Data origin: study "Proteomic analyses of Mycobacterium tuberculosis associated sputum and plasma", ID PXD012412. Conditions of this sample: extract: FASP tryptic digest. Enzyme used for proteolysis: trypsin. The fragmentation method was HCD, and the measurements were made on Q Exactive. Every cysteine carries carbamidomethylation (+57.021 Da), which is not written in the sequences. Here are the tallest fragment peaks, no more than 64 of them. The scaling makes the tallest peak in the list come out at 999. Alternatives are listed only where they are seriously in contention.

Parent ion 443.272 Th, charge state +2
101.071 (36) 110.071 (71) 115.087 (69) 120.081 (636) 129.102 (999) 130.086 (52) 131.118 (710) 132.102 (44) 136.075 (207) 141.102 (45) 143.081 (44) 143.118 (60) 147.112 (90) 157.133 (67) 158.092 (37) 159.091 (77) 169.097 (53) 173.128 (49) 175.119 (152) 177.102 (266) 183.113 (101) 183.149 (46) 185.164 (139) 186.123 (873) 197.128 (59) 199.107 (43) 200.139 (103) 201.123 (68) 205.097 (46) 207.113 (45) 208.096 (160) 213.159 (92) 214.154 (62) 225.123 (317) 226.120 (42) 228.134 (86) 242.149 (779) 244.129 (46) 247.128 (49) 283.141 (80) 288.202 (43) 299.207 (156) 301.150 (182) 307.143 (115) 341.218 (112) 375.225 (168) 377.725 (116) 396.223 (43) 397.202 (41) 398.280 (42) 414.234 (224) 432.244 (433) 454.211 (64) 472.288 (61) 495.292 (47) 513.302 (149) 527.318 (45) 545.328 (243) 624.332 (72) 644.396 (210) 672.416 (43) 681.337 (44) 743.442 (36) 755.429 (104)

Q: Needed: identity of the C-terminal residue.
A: Leucine or isoleucine (L/I)

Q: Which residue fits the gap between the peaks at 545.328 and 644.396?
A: The gap equals 99.068 and corresponds to valine (V), which has a residue mass of 99.068.

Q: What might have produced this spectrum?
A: LQVLGKDL
P(correct): 0.99

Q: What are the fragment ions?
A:
- imm(Q), 101.07
- y1, 132.10
- a2, 214.15
- b2-NH3, 225.12
- b2, 242.15
- y2, 247.13
- int LGK, 299.21
- int GKD, 301.15
- b3, 341.22
- y3, 375.23
- b7++, 377.73
- y4-H2O, 414.23
- y4, 432.24
- y5-H2O, 527.32
- y5, 545.33
- y6, 644.40
- y7-NH3, 755.43

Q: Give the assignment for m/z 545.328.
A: You are looking at y5 at m/z 545.328, which corresponds to the last 5 residues (LGKDL), charge 1+.